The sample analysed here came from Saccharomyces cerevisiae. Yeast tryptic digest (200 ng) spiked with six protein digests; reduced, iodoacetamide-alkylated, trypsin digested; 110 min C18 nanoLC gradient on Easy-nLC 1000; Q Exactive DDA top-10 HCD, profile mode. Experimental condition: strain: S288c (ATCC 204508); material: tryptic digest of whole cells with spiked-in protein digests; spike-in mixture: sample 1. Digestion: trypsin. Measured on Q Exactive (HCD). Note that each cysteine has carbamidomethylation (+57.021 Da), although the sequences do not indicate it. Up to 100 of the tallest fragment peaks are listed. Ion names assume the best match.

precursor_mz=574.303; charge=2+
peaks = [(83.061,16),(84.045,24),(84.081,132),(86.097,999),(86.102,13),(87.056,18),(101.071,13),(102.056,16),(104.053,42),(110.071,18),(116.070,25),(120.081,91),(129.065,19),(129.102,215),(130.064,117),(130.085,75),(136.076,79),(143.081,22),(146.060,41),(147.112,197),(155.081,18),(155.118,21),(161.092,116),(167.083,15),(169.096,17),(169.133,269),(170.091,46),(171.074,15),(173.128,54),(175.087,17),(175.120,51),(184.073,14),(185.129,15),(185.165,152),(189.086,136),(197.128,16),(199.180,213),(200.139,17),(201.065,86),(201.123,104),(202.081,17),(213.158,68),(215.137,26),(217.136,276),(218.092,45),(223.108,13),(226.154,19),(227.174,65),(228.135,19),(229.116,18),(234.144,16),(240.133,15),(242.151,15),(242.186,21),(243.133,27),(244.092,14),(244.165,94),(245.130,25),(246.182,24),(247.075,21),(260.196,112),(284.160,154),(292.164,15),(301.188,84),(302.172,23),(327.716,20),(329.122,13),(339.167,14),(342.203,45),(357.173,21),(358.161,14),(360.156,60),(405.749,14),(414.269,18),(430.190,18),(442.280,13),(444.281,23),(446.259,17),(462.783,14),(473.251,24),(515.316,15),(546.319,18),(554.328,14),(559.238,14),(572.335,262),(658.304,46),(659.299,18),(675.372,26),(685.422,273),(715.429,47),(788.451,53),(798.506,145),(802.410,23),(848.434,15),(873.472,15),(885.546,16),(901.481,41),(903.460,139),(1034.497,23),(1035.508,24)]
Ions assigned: {"147.112": "y1 +K", "246.182": "y2 +V", "546.319": "y5 +SNV", "675.372": "y6 +E", "788.451": "y7 +I", "903.460": "y8 +D", "245.130": "b2 +IM", "360.156": "b3 +D", "473.251": "b4 +I", "129.102": "y1-H2O", "130.085": "y1-NH3", "217.136": "a2", "358.161": "internal-DIE", "430.190": "internal-ESNV", "84.045": "imm(E-H2O)", "84.081": "imm(K-NH3)", "86.097": "imm(L/I)", "87.056": "imm(N)", "102.056": "imm(E)", "104.053": "imm(M)"}
Peptide call: IMDIESNVVK
Match confidence: 99%
Other candidates: none close
Mods: none
Chemical formula: C49H86N12O17S
Theoretical neutral mass: 1146.5955 Da
Share of listed intensity explained: 38%
Cleavages seen: 6 of 9
Taxon: Saccharomyces cerevisiae
Measured neutral mass: 1146.591 Da